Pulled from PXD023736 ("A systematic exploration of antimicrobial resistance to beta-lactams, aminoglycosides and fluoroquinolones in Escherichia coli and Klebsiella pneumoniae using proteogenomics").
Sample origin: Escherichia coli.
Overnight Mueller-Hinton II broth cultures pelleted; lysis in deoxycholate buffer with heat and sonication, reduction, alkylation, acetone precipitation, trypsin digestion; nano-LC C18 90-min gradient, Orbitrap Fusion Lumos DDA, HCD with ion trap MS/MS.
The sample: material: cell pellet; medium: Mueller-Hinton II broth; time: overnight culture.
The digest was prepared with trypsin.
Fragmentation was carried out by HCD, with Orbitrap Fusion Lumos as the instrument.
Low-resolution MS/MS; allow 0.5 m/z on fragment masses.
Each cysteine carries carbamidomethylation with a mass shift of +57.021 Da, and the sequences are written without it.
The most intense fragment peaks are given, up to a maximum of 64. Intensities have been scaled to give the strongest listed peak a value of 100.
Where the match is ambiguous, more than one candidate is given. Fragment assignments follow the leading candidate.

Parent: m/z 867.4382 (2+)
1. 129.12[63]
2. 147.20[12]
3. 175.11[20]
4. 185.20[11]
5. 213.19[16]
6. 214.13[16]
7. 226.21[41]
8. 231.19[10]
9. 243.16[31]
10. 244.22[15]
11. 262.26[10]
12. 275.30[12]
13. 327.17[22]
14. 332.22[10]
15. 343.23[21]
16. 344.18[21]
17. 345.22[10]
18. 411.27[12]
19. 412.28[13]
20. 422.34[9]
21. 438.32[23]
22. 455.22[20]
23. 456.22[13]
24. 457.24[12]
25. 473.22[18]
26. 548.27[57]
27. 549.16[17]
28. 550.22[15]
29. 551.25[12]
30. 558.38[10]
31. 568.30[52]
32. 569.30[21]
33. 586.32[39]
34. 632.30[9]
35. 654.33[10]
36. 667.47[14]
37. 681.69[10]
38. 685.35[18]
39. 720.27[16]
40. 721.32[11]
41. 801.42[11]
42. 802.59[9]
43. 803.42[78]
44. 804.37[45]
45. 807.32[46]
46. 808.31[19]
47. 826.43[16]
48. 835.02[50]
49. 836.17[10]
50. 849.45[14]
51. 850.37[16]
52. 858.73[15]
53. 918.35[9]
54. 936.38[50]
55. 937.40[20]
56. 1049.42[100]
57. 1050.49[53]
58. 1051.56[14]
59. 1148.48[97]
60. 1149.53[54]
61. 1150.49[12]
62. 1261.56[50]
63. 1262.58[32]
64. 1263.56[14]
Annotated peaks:
175.11: y1
262.26: y2
548.27: y5
720.27: y7
807.32: y8
936.38: y9
1049.42: y10
1148.48: y11
1261.56: y12
231.19: b2
473.22: b4
586.32: b5
685.35: b6
918.35: y9-H2O
327.17: b3-H2O
455.22: b4-H2O
568.30: b5-H2O
558.38: a5
549.16: y5 isotope
808.31: y8 isotope
937.40: y9 isotope
1050.49: y10 isotope
1149.53: y11 isotope
1262.58: y12 isotope
Putative peptide: ETNKLVIESGDSAQSR [near certain, 99%]
Chemical formula: C70H120N22O29 | Intensity explained: 52% | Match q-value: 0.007 | Protein match: UPF0482 protein YnfB (ynfB, Q8X7A0) | Organism: Escherichia coli | Specificity: one end was not made by the enzyme